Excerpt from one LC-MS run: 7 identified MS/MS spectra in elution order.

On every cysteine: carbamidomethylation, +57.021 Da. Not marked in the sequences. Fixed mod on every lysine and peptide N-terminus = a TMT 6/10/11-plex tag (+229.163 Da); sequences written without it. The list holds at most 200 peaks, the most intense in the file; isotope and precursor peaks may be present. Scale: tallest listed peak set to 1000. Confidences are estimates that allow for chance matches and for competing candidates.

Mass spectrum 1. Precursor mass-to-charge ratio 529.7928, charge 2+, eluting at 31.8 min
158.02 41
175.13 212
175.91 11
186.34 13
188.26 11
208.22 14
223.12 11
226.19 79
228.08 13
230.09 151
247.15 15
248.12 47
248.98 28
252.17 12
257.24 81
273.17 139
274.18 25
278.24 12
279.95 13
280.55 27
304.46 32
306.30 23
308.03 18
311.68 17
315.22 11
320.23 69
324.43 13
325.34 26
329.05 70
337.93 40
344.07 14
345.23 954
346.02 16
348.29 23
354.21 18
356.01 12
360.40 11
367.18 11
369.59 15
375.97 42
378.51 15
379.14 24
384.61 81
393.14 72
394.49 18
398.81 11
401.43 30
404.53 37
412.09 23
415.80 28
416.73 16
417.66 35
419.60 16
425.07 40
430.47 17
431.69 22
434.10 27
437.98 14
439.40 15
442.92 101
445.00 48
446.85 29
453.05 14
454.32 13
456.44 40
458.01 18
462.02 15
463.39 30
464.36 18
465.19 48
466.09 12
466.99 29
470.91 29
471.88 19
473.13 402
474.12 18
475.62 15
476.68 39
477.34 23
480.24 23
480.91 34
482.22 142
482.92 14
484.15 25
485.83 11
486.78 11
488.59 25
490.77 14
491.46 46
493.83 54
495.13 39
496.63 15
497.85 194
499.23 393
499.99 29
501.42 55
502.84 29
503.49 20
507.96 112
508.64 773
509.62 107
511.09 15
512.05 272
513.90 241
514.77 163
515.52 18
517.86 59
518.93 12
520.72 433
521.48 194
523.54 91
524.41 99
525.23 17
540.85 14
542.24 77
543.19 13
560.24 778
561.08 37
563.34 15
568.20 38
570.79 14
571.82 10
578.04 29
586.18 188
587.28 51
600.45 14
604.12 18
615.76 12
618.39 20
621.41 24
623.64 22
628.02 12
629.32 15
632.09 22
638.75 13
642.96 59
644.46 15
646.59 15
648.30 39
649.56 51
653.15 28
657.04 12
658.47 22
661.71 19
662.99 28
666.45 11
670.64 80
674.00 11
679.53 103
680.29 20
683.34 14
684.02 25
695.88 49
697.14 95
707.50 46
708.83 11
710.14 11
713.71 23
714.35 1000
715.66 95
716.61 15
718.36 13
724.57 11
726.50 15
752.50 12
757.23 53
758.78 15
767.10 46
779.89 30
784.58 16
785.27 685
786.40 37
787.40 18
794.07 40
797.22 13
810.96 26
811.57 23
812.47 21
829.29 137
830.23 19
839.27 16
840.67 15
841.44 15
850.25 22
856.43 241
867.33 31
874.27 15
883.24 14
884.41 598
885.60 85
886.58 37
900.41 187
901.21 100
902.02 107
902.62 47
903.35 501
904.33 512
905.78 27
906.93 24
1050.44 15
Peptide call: DQSPQVR, 98%
Precursor mass error: -0.8 ppm | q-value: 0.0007 | Protein match: Uncharacterized protein (PAPYR_7483, A0ABQ8UD57) | Residues: 1882-1888 | Protein's organism: Paratrimastix pyriformis
Assigned peaks: y_1 = 175.13 | y_4 = 499.23 | y_5 = 586.18 | y_6 = 714.35 | b_1 = 345.23 | b_2 = 473.13 | b_3 = 560.24 | b_5 = 785.27 | b_6 = 884.41 | y_2-NH3 = 257.24 | y_4-NH3 = 482.22 | b_3-H2O = 542.24 | a_6 = 856.43 | precursor-H2O++ = 520.72 | b_2 iso1 = 474.12 | b_3 iso1 = 561.08 | y_5 iso1 = 587.28 | b_5 iso1 = 786.40 | b_6 iso1 = 885.60

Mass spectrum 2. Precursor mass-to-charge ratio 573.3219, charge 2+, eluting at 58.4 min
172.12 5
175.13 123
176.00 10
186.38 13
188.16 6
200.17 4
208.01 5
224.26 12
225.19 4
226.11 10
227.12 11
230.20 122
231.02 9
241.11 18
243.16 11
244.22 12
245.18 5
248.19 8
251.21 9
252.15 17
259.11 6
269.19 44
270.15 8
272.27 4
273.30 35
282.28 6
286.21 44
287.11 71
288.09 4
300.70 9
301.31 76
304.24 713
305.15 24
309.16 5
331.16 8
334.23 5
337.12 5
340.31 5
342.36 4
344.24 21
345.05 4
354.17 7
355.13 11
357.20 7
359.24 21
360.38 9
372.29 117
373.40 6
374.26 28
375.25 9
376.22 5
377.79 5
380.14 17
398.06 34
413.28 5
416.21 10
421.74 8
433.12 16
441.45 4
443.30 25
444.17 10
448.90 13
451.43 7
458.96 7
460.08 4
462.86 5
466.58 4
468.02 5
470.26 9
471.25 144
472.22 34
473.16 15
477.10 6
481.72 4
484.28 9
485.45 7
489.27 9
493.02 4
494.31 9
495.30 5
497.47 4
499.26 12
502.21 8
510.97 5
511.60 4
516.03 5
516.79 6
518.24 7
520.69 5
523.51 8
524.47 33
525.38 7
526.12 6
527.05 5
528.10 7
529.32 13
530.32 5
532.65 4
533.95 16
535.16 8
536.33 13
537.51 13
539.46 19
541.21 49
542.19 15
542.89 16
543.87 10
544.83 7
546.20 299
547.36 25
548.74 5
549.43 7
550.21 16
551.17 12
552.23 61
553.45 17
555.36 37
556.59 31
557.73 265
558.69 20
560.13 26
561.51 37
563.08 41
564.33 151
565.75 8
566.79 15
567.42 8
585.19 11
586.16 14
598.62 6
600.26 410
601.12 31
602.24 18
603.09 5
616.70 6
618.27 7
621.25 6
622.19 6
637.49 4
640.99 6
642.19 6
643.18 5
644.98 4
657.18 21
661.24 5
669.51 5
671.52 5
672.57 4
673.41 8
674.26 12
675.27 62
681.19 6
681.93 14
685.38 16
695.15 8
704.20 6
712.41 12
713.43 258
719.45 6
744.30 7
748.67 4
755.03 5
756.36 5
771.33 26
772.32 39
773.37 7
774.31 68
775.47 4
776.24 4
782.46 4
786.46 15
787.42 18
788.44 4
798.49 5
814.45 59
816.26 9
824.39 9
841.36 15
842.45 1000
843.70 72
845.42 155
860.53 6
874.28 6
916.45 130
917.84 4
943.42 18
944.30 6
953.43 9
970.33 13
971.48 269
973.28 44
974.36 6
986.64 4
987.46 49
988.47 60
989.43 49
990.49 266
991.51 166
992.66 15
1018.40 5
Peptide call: AAVELEER, 99%
Precursor mass error: +0.1 ppm | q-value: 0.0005 | Protein match: Pre-mRNA-processing factor 6 (PAPYR_10087, A0ABQ8U9I2) | Residues: 38-45 | Protein's organism: Paratrimastix pyriformis
Assigned peaks: y_1 = 175.13 | y_2 = 304.24 | y_4 = 546.20 | y_5 = 675.27 | y_6 = 774.31 | y_7 = 845.42 | b_1 = 301.31 | b_2 = 372.29 | b_3 = 471.25 | b_4 = 600.26 | b_5 = 713.43 | b_6 = 842.45 | b_7 = 971.48 | y_2-H2O = 286.21 | y_2-NH3 = 287.11 | a_1 = 273.30 | a_2 = 344.24 | a_3 = 443.30 | a_6 = 814.45 | precursor-H2O++ = 564.33 | b_2 iso1 = 373.40 | b_3 iso1 = 472.22 | y_4 iso1 = 547.36 | b_4 iso1 = 601.12 | y_6 iso1 = 775.47

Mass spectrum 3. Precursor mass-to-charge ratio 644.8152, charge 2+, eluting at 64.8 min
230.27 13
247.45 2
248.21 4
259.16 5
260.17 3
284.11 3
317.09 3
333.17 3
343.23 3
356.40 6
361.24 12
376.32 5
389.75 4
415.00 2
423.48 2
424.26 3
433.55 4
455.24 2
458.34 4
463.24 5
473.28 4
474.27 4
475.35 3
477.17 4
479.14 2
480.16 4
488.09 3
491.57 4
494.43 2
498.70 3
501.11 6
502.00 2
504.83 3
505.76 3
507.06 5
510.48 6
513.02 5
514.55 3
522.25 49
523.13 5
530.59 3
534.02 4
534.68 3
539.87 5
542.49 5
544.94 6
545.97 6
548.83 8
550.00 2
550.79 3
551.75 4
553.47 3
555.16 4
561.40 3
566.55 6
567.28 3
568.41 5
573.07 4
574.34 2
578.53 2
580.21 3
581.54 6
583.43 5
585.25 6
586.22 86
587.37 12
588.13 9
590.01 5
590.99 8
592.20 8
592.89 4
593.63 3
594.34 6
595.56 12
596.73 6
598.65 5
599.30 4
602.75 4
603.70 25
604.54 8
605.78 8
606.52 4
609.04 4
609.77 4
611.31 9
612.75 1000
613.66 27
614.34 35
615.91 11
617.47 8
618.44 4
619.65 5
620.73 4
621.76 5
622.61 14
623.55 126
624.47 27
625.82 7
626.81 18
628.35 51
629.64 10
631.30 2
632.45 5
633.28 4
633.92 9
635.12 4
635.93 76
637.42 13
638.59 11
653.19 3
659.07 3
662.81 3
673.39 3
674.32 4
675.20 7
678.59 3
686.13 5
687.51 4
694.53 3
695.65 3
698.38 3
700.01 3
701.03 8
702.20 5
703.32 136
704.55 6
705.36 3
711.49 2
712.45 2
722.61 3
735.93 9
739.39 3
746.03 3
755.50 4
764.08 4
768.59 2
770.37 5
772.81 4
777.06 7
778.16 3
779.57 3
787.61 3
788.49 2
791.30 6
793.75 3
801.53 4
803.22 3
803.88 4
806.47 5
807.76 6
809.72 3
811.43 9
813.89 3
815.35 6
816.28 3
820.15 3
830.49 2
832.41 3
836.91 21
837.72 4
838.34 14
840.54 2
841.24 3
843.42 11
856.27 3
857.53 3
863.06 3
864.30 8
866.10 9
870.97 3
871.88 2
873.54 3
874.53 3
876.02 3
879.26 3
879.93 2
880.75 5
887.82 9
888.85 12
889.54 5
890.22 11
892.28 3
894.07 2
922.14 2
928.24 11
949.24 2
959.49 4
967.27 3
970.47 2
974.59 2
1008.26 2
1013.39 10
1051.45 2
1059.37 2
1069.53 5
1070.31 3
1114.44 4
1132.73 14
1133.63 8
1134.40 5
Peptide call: MLNDYM(+15.99)TR, 90%
Precursor mass error: +0.3 ppm | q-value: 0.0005 | Protein match: NAD+ synthase (PAPYR_668, A0ABQ8UYM3) | Residues: 34-41 | Protein's organism: Paratrimastix pyriformis
Assigned peaks: y_4 = 586.22 | b_4 = 703.32 | precursor-H2O++ = 635.93 | y_4 iso1 = 587.37

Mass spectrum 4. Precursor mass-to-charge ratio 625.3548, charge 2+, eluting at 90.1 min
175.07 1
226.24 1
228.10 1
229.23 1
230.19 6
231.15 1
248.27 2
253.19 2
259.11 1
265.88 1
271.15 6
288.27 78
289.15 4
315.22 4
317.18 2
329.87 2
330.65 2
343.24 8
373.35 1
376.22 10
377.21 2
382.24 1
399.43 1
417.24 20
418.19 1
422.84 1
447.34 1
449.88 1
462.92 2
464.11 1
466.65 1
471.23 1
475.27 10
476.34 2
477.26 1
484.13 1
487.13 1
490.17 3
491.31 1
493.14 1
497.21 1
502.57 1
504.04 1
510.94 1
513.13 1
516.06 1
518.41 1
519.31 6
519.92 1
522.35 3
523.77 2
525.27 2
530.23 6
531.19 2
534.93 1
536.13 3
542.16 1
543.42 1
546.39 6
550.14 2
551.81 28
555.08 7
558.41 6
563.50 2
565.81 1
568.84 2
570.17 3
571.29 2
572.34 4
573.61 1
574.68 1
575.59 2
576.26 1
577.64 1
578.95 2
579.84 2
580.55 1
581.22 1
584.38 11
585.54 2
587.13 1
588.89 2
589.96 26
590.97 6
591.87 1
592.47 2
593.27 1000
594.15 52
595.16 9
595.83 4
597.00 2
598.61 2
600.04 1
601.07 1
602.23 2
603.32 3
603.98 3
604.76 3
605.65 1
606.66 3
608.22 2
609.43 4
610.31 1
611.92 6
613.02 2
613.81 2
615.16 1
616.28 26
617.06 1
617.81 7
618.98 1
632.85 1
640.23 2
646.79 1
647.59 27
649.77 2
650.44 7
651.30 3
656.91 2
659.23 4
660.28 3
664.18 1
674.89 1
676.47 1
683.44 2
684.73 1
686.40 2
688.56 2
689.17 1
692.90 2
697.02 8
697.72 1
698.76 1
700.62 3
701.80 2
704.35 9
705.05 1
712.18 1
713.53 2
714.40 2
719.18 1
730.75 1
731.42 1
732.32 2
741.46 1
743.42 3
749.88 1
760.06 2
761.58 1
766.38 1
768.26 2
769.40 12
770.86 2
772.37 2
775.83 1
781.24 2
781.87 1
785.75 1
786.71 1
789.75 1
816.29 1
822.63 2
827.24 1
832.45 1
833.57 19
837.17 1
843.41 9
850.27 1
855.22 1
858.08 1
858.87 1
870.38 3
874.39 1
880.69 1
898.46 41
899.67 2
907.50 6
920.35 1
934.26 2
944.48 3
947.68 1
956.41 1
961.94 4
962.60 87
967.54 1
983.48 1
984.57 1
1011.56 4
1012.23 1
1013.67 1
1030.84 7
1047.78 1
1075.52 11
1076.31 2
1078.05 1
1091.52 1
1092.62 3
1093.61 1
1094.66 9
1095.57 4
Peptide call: LM(+15.99)TIEELR, 90%
Precursor mass error: -0.0 ppm | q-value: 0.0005 | Protein match: Citrate lyase alpha chain (PAPYR_9652, A0ABQ8U7X2) | Residues: 491-498 | Protein's organism: Paratrimastix pyriformis
Assigned peaks: y_2 = 288.27 | y_3 = 417.24 | b_6 = 962.60 | precursor-H2O++ = 616.28 | y_3 iso1 = 418.19

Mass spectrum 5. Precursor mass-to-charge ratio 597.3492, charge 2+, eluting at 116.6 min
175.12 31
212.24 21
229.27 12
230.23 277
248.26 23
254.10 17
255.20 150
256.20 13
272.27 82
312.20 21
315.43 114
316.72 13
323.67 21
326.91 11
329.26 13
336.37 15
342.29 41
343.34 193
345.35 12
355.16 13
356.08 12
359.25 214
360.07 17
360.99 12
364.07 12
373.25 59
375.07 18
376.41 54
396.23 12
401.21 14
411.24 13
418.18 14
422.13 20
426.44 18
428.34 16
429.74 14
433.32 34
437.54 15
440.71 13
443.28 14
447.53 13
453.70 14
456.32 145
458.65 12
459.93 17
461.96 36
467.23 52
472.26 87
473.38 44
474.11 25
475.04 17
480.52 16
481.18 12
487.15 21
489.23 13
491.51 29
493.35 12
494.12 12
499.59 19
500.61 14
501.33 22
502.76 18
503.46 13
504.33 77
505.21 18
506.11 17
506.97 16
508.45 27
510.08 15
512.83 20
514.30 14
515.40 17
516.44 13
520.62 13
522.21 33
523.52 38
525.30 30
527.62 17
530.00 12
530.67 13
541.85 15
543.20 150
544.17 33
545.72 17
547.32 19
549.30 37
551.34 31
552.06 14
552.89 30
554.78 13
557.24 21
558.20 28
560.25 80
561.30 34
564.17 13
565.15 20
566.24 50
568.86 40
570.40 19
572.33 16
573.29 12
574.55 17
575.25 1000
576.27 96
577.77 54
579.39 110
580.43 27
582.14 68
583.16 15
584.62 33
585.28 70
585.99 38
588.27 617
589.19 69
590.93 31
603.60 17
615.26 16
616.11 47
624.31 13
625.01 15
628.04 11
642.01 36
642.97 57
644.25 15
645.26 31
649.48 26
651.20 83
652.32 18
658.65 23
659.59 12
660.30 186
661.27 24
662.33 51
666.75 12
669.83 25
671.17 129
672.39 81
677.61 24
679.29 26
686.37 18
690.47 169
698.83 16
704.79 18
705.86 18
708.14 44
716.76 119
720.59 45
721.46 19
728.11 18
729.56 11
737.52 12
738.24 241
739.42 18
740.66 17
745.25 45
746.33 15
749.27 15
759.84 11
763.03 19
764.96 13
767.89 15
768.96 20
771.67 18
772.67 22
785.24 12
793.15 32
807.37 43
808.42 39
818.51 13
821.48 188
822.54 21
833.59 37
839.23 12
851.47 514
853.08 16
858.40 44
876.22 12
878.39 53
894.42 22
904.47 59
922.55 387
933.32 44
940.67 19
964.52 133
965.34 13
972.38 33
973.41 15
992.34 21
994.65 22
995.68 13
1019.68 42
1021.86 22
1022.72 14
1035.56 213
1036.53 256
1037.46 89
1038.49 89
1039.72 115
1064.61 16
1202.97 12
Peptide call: ILSFMTPR, 99%
Precursor mass error: -0.2 ppm | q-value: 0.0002 | Protein match: F-box domain-containing protein (PAPYR_2684, A0ABQ8UNU8) | Residues: 69-76 | Protein's organism: Paratrimastix pyriformis
Assigned peaks: y_1 = 175.12 | y_2 = 272.27 | y_3 = 373.25 | y_4 = 504.33 | y_5 = 651.20 | y_6 = 738.24 | y_7 = 851.47 | b_1 = 343.34 | b_2 = 456.32 | b_4 = 690.47 | b_5 = 821.48 | b_6 = 922.55 | b_7 = 1019.68 | y_2-NH3 = 255.20 | b_3-H2O = 525.30 | b_6-H2O = 904.47 | precursor-H2O++ = 588.27 | y_4 iso1 = 505.21 | y_5 iso1 = 652.32 | y_6 iso1 = 739.42 | b_5 iso1 = 822.54

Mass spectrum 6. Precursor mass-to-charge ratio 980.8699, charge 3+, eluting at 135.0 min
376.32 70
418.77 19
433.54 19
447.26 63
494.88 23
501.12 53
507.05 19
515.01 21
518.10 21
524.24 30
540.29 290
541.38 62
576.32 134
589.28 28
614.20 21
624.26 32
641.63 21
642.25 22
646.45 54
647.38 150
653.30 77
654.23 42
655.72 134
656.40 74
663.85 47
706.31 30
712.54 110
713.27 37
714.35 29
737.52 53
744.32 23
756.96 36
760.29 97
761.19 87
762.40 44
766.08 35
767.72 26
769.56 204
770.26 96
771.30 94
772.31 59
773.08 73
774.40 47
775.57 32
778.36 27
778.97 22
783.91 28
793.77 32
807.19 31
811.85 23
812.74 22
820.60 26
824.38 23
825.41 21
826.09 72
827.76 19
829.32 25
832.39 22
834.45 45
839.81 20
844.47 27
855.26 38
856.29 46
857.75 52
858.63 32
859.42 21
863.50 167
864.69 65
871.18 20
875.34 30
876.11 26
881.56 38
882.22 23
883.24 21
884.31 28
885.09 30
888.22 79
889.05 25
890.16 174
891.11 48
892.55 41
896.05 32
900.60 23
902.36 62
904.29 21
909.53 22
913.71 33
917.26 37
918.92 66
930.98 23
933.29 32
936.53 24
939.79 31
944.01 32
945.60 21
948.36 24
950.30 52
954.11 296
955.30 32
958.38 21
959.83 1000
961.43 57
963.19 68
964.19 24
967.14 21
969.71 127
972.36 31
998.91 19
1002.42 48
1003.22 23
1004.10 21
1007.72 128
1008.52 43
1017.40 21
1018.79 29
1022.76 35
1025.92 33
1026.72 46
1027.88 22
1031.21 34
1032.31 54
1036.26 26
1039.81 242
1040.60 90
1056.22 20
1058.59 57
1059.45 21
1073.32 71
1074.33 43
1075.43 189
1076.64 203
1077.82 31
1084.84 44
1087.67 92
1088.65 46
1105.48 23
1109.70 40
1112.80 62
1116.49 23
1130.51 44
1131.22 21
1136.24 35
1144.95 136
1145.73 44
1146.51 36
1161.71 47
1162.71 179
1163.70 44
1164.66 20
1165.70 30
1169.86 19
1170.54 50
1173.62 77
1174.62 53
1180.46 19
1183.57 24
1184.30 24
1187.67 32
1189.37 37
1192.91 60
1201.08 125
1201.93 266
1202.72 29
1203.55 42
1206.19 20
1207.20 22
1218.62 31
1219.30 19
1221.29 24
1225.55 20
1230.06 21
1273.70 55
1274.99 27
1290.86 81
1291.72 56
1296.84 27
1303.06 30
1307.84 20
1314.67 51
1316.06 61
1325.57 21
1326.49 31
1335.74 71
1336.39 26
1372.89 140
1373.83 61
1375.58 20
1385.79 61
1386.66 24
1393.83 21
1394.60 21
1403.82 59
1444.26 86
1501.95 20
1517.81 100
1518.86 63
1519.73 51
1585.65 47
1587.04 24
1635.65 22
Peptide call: VGDIM(+15.99)LIADHINLQGQNPLIGPNPR, 99%
Precursor mass error: +0.8 ppm | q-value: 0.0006 | Protein match: Purine nucleoside phosphorylase (PAPYR_1748, A0ABQ8UR69) | Residues: 131-155 | Protein's organism: Paratrimastix pyriformis
Assigned peaks: y_5 = 540.29 | y_6 = 653.30 | y_8 = 863.50 | y_11 = 1162.71 | y_12 = 1290.86 | y_13 = 1403.82 | y_14 = 1517.81 | b_8 = 1058.59 | b_9 = 1173.62 | b_10++ = 655.72 | b_11++ = 712.54 | b_12++ = 769.56 | b_14++ = 890.16 | b_17++ = 1039.81 | b_19++ = 1144.95 | b_20++ = 1201.08 | y_10-H2O = 1087.67 | b_7-H2O = 969.71 | y_9-H2O or a_7 = 959.83 | y_5 iso1 = 541.38 | y_6 iso1 = 654.23 | y_8 iso1 = 864.69 | b_8 iso1 = 1059.45 | y_10-H2O iso1 = 1088.65 | y_11 iso1 = 1163.70 | b_9 iso1 = 1174.62 | y_12 iso1 = 1291.72 | y_14 iso1 = 1518.86

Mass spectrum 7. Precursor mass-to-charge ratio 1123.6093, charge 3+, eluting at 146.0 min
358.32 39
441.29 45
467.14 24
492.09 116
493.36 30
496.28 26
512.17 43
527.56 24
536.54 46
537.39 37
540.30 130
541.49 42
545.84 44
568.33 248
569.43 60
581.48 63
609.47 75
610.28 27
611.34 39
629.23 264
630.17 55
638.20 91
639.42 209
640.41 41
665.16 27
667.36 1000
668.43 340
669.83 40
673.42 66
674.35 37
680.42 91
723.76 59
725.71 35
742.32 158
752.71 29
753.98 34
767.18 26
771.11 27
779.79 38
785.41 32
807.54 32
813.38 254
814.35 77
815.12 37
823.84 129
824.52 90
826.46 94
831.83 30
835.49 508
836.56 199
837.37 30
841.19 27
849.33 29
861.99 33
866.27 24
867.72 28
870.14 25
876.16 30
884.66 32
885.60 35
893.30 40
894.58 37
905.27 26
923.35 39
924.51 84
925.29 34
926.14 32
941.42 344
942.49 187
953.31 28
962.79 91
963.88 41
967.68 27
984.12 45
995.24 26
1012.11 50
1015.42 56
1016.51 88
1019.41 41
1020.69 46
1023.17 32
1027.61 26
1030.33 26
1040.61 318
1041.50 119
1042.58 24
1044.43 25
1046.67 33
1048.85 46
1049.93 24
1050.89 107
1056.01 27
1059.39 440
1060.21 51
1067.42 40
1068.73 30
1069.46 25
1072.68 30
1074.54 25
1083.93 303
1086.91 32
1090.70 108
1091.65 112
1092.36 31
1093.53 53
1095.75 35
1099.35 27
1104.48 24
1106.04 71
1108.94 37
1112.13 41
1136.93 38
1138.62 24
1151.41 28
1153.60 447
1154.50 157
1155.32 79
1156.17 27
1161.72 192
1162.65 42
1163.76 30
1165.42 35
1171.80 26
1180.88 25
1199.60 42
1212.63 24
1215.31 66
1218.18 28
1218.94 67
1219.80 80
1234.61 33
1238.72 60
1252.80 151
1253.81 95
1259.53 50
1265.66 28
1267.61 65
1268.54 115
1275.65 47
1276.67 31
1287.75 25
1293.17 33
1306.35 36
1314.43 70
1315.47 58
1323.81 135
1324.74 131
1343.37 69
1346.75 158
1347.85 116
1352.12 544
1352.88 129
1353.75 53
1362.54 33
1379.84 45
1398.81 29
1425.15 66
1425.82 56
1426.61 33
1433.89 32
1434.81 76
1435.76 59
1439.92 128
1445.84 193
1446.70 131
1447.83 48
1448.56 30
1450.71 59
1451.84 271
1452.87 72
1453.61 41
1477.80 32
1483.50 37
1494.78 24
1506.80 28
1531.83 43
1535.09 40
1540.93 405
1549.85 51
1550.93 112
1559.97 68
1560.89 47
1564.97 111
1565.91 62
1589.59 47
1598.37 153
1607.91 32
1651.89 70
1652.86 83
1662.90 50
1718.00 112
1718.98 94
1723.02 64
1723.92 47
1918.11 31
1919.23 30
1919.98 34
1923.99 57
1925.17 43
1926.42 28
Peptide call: AGPLVPAPSAAGGAVNSASLQAVLVQALHSDDR, 99%
Precursor mass error: +0.3 ppm | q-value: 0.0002 | Protein match: U3 small nucleolar RNA-associated protein 5 (PAPYR_4432, A0ABQ8UPP3) | Residues: 446-478 | Protein's organism: Paratrimastix pyriformis
Assigned peaks: y_4 = 492.09 | y_5 = 629.23 | y_6 = 742.32 | y_7 = 813.38 | y_8 = 941.42 | y_9 = 1040.61 | y_10 = 1153.60 | y_11 = 1252.80 | y_12 = 1323.81 | y_13 = 1451.84 | y_14 = 1564.97 | y_15 = 1651.89 | y_15++ = 826.46 | y_16++ = 861.99 | y_18 = 1923.99 | y_18++ = 962.79 | y_28++ = 1352.12 | b_2 = 358.32 | b_4 = 568.33 | b_5 = 667.36 | b_7 = 835.49 | b_10 = 1090.70 | b_11 = 1161.72 | b_13 = 1275.65 | b_14 = 1346.75 | b_15 = 1445.84 | b_17++ = 823.84 | b_18 = 1718.00 | b_20 = 1918.11 | b_22++ = 1059.39 | y_8-NH3 = 924.51 | y_11-H2O = 1234.61 | a_5 = 639.42 | b_4 iso1 = 569.43 | y_5 iso1 = 630.17 | b_5 iso1 = 668.43 | y_7 iso1 = 814.35 | b_7 iso1 = 836.56 | y_8 iso1 = 942.49 | y_9 iso1 = 1041.50 | y_10 iso1 = 1154.50 | b_11 iso1 = 1162.65 | y_11 iso1 = 1253.81 | b_13 iso1 = 1276.67 | y_12 iso1 = 1324.74 | b_14 iso1 = 1347.85 | b_15 iso1 = 1446.70 | y_13 iso1 = 1452.87 | y_14 iso1 = 1565.91 | y_15 iso1 = 1652.86 | b_18 iso1 = 1718.98 | b_20 iso1 = 1919.23 | y_18 iso1 = 1925.17

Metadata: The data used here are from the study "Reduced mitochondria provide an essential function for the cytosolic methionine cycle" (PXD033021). Species: Paratrimastix pyriformis. Recorded for this sample: material: cells; tmt channels: differential centrifugation subcellular fractions (LOPIT). Digest: trypsin. The instrument in this experiment was Orbitrap Fusion; ions were fragmented by CID. Expect fragment mass errors of up to 0.5 m/z.